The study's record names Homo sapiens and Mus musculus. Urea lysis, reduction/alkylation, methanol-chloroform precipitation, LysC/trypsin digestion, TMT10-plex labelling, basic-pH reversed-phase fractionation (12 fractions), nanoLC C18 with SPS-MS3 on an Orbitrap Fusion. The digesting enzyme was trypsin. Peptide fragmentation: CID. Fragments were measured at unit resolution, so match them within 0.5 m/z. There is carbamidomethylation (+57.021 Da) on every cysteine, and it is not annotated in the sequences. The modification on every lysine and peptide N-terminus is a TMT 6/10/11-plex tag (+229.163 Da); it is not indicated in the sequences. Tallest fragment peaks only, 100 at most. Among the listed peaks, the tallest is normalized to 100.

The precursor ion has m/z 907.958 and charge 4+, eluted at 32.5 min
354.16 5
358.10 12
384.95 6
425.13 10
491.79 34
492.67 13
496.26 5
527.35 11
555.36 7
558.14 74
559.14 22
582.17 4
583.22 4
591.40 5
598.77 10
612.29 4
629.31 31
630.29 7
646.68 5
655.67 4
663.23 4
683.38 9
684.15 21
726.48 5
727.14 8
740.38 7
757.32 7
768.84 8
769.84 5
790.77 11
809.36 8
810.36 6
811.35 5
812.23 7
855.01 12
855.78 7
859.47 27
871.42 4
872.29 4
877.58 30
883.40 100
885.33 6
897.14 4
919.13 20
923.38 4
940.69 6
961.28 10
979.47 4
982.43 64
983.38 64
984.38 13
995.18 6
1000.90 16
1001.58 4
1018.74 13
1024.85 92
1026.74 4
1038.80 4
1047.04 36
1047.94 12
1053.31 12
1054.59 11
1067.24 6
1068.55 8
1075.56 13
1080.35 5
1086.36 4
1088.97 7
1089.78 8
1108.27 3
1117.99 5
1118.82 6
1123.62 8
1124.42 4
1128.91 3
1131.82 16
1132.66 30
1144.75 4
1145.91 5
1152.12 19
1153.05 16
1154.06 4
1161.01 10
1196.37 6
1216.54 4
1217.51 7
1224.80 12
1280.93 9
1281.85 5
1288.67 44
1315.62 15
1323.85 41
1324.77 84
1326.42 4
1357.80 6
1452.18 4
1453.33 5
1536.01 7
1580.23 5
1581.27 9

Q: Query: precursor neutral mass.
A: Computed: 3627.803 Da. Method: (m/z − 1.00728) × 4.

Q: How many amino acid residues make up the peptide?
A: It contains 30 residues.

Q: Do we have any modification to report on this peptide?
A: No, there is none to report.

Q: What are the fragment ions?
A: y19^2+ = 1024.85; y5 = 558.14; y9 = 982.43; b20^2+ = 1288.67; b21^2+ = 1323.85; b15^2+ = 1047.04; y9^2+ = 491.79; y6 = 629.31; y5 M+1 = 559.14; b4 or y13^2+ = 684.15; b13^2+ = 919.13; b17^2+ = 1131.82; b16^2+ = 1075.56; b1 = 358.10; b12^2+ = 855.01; y10 = 1053.31; b19^2+ = 1224.80; y10^2+ = 527.35; y18^2+ = 961.28; b8^2+ = 598.77; b18^2+ = 1161.01; y23^2+ = 1280.93; y15^2+ = 768.84; b7 = 1068.55; a3 = 555.36; y20^2+ = 1088.97; y6 M+1 = 630.29; y7 = 757.32; y8 = 885.33; y17^2+ = 897.14; y6-NH3 = 612.29; b6-NH3 = 923.38; b3 = 583.22

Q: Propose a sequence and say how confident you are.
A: QPQTQQQQQQQQQQQGLGQQAPQQAPSQAR, probability 99%

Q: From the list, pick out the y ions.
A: y5, y6, y7, y8, y9, y10, y15, y17, y18, y19, y20 and y23.